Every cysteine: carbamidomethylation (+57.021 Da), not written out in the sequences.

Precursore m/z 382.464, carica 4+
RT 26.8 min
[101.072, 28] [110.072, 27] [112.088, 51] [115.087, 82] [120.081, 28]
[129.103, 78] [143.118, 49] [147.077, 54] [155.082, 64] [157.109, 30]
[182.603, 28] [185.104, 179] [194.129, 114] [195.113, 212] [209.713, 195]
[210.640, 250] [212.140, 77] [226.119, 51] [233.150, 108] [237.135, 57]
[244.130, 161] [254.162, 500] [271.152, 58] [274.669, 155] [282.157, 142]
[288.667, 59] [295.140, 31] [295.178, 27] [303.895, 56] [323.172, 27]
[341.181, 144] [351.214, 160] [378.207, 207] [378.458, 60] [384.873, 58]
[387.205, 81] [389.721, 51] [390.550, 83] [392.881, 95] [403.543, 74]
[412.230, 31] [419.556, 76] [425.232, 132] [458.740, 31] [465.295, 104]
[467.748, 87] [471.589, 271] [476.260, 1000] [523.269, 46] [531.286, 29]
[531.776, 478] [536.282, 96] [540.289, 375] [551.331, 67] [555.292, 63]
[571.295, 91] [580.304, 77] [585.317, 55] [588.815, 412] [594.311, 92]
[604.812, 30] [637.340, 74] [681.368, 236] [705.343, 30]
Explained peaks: 476.260 -> y9²⁺, 254.162 -> b2, 531.776 -> y10-NH3²⁺, 588.815 -> y11²⁺, 540.289 -> y10²⁺, 681.368 -> y6, 195.113 -> int(PP), 378.207 -> parent-NH3⁴⁺, 244.130 -> y2, 351.214 -> b3, 341.181 -> y3, 425.232 -> y12³⁺, 392.881 -> y11³⁺, 467.748 -> y9-NH3²⁺, 580.304 -> y11-NH3²⁺, 637.340 -> y12²⁺, 378.458 -> parent-NH3⁴⁺ 13C, 288.667 -> b5²⁺, 271.152 -> int(GGR), 237.135 -> b2-NH3, 585.317 -> b11-NH3²⁺, 147.077 -> y1, 226.119 -> y2-H2O, 112.088 -> immonium R-NH3, 531.286 -> y10-H2O²⁺, 101.072 -> immonium Q, 323.172 -> y3-H2O
Assignment: PRPPQGGRPSRPPQ
Estimated confidence: firm, 99%
Chemical formula: C65H107N25O18; Monoisotopic mass: 1525.8226 Da; Backbone bonds with an ion: 8 of 13

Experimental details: Source organism: Homo sapiens. MS2 fragmentation method: HCD.